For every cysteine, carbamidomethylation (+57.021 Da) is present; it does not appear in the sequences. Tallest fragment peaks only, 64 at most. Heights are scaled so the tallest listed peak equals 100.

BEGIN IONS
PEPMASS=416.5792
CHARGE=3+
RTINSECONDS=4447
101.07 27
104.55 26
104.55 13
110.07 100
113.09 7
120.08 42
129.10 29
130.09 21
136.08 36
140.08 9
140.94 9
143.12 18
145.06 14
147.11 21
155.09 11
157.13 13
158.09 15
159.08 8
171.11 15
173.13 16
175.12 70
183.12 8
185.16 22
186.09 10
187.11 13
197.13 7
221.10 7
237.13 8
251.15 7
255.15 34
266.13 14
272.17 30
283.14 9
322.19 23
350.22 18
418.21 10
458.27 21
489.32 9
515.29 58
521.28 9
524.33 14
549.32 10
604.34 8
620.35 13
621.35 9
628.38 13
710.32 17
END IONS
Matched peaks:
* 101.07 = Q immonium
* 110.07 = H immonium
* 143.12 = int LG-CO
* 145.06 = int GS
* 158.09 = y1-NH3
* 171.11 = int LG
* 175.12 = y1
* 185.16 = a2
* 187.11 = int SV
* 197.13 = int VP
* 251.15 = int LH
* 255.15 = y2-NH3
* 266.13 = int HQ
* 272.17 = y2
* 350.22 = b3
* 458.27 = y4
* 515.29 = y5
* 549.32 = b5
* 620.35 = b6
* 628.38 = y6
Best candidate: VLHQAALGSVPR
Reliability: secure, 99%
Could also be: none
Chemical formula: C55H94N18O15
Bond coverage: 7 of 11
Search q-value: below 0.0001
Measured neutral mass: 1246.716 Da
Order taken from the database: V1-H3, Q4-A5, S9-V10

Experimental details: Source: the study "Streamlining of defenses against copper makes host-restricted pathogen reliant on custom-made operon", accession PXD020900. organism=Bordetella bronchiseptica. The sample: material: cells; medium: Stainer-Scholte medium. Enzyme used for proteolysis: trypsin. Source instrument: Q Exactive.